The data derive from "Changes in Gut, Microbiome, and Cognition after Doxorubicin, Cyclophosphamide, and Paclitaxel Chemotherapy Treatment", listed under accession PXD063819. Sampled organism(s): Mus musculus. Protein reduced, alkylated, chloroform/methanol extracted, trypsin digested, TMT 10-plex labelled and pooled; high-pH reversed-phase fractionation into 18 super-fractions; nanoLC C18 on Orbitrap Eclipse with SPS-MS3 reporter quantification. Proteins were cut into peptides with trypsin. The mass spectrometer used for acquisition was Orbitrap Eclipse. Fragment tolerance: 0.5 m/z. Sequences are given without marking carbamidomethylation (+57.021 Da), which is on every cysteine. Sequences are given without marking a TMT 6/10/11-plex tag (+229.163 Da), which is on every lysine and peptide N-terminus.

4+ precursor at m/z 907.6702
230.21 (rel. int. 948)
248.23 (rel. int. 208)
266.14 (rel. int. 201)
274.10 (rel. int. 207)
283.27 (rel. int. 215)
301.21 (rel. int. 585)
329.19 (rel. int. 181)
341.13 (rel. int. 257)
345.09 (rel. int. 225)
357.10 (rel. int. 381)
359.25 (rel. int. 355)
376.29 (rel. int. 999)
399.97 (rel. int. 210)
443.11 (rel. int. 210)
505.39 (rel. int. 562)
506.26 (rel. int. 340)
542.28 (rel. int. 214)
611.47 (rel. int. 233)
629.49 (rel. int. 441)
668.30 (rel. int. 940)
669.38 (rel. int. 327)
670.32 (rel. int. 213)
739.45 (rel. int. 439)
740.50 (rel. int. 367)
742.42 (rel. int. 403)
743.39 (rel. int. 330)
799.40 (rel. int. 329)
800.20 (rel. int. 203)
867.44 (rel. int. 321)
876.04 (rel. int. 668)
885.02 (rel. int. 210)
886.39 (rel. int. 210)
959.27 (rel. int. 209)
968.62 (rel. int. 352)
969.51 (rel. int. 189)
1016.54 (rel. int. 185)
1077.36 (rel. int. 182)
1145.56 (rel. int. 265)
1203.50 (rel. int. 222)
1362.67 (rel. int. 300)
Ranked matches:
1) APGSSLGCGEGCGPQGCPVCLAEETQAYEK | 99%
Modified residues: only the fixed ones
Monoisotopic mass: 3626.6515 Da
Explained intensity: 53%
Residues the ladder does not order: P2-S4, G11-C12, G13-E24
Peak annotations: 376.29 [y1], 668.30 [y3], 301.21 [b1], 505.39 [y2], 629.49 [b5], 739.45 [y4], 742.42 [b6], 968.62 [y6], 799.40 [b7], 669.38 [y3 iso1], 867.44 [y5], 1362.67 [b12], 1145.56 [b10], 611.47 [b5-H2O], 542.28 [b4], 959.27 [b8], 969.51 [y6 iso1], 1016.54 [b9]